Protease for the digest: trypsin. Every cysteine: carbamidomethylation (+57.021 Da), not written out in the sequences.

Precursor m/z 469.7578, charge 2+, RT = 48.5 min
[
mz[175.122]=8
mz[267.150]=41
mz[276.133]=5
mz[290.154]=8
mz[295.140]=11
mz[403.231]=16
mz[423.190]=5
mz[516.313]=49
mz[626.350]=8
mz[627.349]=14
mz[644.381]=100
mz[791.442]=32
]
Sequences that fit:
#1 FFQLLDR	99%
Formula: C45H67N11O11; Theoretical neutral mass: 937.5022 Da; Matched intensity: 100%; Cleavages seen: 6 of 6; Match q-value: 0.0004; Neutral mass: 937.501 Da
Peak annotations: 175.12 is y1 | 267.15 is a2 | 276.13 is int FQ | 290.15 is y2 | 295.14 is b2 | 403.23 is y3 | 423.19 is b3 | 516.31 is y4 | 626.35 is y5-H2O | 627.35 is y5-NH3 | 644.38 is y5 | 791.44 is y6